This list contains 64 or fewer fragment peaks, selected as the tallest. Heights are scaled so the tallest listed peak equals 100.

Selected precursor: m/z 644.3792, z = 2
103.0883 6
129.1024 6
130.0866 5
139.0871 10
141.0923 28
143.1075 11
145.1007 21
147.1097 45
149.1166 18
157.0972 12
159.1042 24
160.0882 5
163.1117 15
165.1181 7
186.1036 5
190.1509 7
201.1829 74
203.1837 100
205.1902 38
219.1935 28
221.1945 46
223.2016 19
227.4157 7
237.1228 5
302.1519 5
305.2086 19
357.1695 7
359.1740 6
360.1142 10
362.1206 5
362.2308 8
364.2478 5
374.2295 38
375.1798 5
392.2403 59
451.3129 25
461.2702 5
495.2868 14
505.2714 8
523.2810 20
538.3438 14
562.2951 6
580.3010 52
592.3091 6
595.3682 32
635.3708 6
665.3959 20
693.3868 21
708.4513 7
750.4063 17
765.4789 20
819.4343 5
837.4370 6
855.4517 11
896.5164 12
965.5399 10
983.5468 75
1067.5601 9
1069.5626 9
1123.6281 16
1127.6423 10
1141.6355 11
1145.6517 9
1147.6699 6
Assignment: (+304.21)-SMGLGSK(+304.21)
Assignment confidence: secure, 99%
Also possible: -
Modified residues: an iTRAQ 8-plex tag on the N-terminus and an iTRAQ 8-plex tag on K7 | Theoretical neutral mass: 1286.7478 Da
Labelled peaks: 451.3129 is y1, 538.3438 is y2, 595.3682 is y3, 708.4513 is y4, 765.4789 is y5, 896.5164 is y6, 392.2403 is b1, 523.2810 is b2, 580.3010 is b3, 693.3868 is b4, 750.4063 is b5, 837.4370 is b6, 374.2295 is y5-H2O(2+), 505.2714 is b2-H2O, 562.2951 is b3-H2O, 819.4343 is b6-H2O, 364.2478 is a1, 495.2868 is a2, 635.3708 is precursor-H2O(2+), 302.1519 is int MGL, 359.1740 is int MGLG, 305.2086 is cleaved tag

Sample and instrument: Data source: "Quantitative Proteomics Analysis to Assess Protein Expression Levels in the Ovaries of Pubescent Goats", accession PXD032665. Sample from Capra hircus. Sample details: strain: Anhui white goat; material: ovary; itraq mix: prepubertal and pubertal ovaries. Proteolysis: trypsin. The mass spectrometer used for acquisition was Q Exactive HF.